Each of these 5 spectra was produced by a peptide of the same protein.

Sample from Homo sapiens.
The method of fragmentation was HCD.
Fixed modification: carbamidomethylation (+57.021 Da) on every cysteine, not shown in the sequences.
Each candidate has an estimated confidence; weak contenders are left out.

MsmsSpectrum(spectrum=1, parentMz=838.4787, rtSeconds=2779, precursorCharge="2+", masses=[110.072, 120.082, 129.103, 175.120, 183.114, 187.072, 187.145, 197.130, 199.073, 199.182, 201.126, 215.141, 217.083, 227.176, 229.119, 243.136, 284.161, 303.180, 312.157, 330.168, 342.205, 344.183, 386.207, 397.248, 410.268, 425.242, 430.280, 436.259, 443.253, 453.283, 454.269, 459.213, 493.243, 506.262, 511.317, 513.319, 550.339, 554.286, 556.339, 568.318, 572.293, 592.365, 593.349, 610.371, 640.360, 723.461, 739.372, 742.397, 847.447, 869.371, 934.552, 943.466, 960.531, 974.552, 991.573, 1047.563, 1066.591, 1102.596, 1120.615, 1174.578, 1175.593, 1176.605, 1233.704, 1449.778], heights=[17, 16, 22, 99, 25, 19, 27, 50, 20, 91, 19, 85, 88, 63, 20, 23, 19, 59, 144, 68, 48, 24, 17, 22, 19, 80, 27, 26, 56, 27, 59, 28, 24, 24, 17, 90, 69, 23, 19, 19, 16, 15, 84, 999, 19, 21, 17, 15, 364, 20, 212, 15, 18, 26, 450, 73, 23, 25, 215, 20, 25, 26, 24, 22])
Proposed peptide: ILDTLEGPNIPPIQR
Confidence: 0.99
Not ruled out: nothing close
Peak annotations:
y1+	175.120
int(EG)	187.072
int(TL-CO)	187.145
int(TL-H2O)	197.130
int(DT-H2O)	199.073
a2+	199.182
int(LD-CO)	201.126
int(TL)	215.141
int(DT)	217.083
b2+	227.176
int(LD)	229.119
int(LE)	243.136
y2+	303.180
int(LDT-H2O)	312.157
int(LDT)	330.168
b3+	342.205
int(TLE)	344.183
b4-H2O+	425.242
int(PPIQ)	436.259
b4+	443.253
int(DTLE)	459.213
y4+	513.319
b5+	556.339
y5-NH3+	593.349
y5+	610.371
y6+	723.461
b7+	742.397
y8+	934.552
y9-NH3+	974.552
y9+	991.573
b10+	1066.591
y10+	1120.615
y11+	1233.704
y13+	1449.778

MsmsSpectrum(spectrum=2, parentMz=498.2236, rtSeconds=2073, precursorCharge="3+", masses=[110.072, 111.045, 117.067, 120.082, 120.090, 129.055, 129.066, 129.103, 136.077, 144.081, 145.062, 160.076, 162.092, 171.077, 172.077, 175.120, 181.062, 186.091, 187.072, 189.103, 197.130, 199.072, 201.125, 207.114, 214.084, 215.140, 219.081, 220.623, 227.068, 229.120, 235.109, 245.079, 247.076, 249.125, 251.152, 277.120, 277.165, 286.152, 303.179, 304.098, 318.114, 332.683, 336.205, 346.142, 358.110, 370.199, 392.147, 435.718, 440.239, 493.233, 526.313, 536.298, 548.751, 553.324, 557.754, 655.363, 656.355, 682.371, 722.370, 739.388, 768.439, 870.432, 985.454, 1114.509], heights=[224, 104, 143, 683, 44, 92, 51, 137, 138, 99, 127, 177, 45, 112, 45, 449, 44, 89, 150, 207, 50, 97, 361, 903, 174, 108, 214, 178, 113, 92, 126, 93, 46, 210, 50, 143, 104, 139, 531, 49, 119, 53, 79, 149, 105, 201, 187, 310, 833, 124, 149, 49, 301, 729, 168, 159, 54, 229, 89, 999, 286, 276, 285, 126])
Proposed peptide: GSSFEDMGELHQR
Confidence: 0.99
Not ruled out: nothing close
Peak annotations:
imm H	110.072
a2+	117.067
imm F	120.082
b2+	145.062
y1+	175.120
int(GE)	187.072
int(SF-CO)	207.114
b3-H2O+	214.084
int(DM-CO)	219.081
y3++	220.623
int(ED-H2O)	227.068
int(SF)	235.109
int(ED)	245.079
int(DM)	247.076
int(FE-CO)	249.125
int(LH)	251.152
int(FE)	277.120
y4++	277.165
y2-NH3+	286.152
y2+	303.179
int(DMG)	304.098
int(MGE)	318.114
y5-H2O++	332.683
y6++	370.199
int(FED)	392.147
y7++	435.718
y3+	440.239
y8++	493.233
y4-NH3+	536.298
y9-H2O++	548.751
y4+	553.324
y9++	557.754
y5+	682.371
y6+	739.388
y7+	870.432
y8+	985.454
y9+	1114.509

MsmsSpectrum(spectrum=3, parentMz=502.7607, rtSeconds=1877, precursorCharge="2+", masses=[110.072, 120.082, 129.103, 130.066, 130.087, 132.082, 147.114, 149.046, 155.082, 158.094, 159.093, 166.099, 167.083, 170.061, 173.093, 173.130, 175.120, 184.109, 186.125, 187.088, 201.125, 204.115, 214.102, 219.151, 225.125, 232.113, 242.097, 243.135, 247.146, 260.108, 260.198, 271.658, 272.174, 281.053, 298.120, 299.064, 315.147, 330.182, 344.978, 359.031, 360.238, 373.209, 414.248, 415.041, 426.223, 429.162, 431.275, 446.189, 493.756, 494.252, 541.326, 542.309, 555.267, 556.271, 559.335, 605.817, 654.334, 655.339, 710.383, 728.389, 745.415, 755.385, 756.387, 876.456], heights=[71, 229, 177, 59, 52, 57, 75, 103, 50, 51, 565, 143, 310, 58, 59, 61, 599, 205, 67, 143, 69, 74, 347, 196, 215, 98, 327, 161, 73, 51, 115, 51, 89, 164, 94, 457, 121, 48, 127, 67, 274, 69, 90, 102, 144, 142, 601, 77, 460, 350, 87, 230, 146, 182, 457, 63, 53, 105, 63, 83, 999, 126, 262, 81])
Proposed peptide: QMWQAGKR
Confidence: 0.99
Not ruled out: nothing close
Peak annotations:
y1-NH3+	158.094
imm W	159.093
y1+	175.120
int(GK)	186.125
a2+	232.113
b2-H2O+	242.097
b2+	260.108
y5-NH3++	271.658
int(WQ)	315.147
y3+	360.238
y6++	373.209
y4-NH3+	414.248
b3-NH3+	429.162
y4+	431.275
b3+	446.189
parent-H2O++	493.756
parent-NH3++	494.252
y5-NH3+	542.309
y5+	559.335
y6-NH3+	728.389
y6+	745.415
y7+	876.456

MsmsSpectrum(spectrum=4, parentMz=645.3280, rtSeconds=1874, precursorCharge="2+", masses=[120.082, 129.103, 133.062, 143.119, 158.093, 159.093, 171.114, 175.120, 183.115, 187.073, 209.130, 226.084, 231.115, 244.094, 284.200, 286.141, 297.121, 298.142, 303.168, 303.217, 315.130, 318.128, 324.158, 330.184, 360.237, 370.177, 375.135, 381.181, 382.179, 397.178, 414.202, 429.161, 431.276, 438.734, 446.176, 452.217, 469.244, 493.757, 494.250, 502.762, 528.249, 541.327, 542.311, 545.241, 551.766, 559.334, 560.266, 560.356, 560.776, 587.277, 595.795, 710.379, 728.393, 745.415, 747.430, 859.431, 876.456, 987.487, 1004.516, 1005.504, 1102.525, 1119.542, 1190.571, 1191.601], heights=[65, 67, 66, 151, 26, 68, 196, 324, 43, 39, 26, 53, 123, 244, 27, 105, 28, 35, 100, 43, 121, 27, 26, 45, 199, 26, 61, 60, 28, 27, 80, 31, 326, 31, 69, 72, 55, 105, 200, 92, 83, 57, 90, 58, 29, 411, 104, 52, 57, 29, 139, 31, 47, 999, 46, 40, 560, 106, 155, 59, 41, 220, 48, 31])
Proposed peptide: VADQMWQAGKR
Confidence: 0.99
Not ruled out: nothing close
Peak annotations:
a2+	143.119
y1-NH3+	158.093
imm W	159.093
b2+	171.114
y1+	175.120
int(AD)	187.073
int(DQ)	244.094
b3+	286.141
y2+	303.217
int(ADQ)	315.130
int(MW)	318.128
y3+	360.237
int(DQM)	375.135
b4-NH3+	397.178
b4+	414.202
y4+	431.276
y7++	438.734
int(ADQM)	446.176
y8-NH3++	494.250
y8++	502.762
y5-NH3+	542.311
b5+	545.241
y9-NH3++	551.766
y5+	559.334
y10-NH3++	587.277
y10++	595.795
y6-NH3+	728.393
y6+	745.415
y7-NH3+	859.431
y7+	876.456
y8-NH3+	987.487
y8+	1004.516
y9-NH3+	1102.525
y9+	1119.542
y10+	1190.571

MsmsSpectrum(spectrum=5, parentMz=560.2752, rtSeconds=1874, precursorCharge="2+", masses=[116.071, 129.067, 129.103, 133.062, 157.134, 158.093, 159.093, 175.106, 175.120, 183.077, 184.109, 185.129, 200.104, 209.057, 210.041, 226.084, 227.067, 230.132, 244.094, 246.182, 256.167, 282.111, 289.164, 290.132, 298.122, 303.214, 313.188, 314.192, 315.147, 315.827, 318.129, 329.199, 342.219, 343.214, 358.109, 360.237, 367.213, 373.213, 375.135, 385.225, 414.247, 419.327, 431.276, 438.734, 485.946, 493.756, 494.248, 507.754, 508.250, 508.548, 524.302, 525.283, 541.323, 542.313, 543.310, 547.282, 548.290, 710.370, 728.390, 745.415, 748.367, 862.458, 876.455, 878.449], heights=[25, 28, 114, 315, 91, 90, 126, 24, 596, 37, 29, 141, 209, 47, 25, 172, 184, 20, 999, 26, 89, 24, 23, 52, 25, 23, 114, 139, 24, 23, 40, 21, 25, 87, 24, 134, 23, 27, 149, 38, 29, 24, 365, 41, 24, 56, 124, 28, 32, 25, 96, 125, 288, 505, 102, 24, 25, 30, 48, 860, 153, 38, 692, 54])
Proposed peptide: DQMWQAGKR
Confidence: 0.99
Not ruled out: nothing close
Peak annotations:
int(AG)	129.067
y1-NH3+	158.093
imm W	159.093
y1+	175.120
int(QA)	200.104
b2-H2O+	226.084
b2-NH3+	227.067
b2+	244.094
int(MW-CO)	290.132
y2+	303.214
int(WQ)	315.147
int(MW)	318.129
y3-NH3+	343.214
b3-NH3+	358.109
y3+	360.237
y6++	373.213
b3+	375.135
int(QAGK)	385.225
y4-NH3+	414.247
y4+	431.276
y7++	438.734
y8-NH3++	494.248
y5-NH3+	542.313
y6-NH3+	728.390
y6+	745.415
y7+	876.455

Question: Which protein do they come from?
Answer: Protein YIPF3 (YIPF3, Q9GZM5).

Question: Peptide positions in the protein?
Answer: GSSFEDMGELHQR (44-56), VADQMWQAGKR (93-103), DQMWQAGKR (95-103), QMWQAGKR (96-103), ILDTLEGPNIPPIQR (303-317).

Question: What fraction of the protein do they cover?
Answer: 39 of the 350 residues, or 11%.